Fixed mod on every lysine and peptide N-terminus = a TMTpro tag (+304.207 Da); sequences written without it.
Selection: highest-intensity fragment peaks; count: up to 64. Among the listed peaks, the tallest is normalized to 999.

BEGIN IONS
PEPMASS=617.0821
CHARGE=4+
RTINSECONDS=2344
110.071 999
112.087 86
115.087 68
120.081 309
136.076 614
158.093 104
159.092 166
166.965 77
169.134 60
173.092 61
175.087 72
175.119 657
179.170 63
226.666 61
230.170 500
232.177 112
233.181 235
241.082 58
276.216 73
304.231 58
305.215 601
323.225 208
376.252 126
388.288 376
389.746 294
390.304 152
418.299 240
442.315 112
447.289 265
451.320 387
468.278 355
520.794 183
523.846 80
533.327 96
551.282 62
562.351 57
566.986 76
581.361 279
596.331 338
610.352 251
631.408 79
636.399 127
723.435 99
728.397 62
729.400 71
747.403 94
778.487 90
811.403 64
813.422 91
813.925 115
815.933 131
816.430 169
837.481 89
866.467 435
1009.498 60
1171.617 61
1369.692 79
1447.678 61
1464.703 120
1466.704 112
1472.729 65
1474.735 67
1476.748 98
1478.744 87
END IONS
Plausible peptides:
#1 AAYLNLSQEPAHPAMALHAR [good, 90%]
PTMs: only the fixed ones; Formula: C103[13C]7H174N30[15N]2O30S; Precursor mass error: +0.9 ppm; Explained intensity: 38%; Bond coverage: 8 of 19; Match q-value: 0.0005; Protein match: Chromodomain-helicase-DNA-binding protein 3 (CHD3, Q12873); Residues the ladder does not order: L6-E9, P10-H12, P13-A19
Fragment matches: 175.119: y1, 866.467: y8, 1171.617: y11, 376.252: b1, 447.289: b2, 610.352: b3, 723.435: b4, 837.481: b5, 158.093: y1-NH3, 110.071: imm. H, 112.087: imm. R-NH3, 136.076: imm. Y, 305.215: tag ion

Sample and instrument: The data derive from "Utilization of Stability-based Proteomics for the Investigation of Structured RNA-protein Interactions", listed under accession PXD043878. Source species: Homo sapiens. Recorded for this sample: strain: LNCaP; material: nuclear lysate. Protein digestion was performed with trypsin. Fragmentation by HCD; spectra measured on Orbitrap Exploris 480.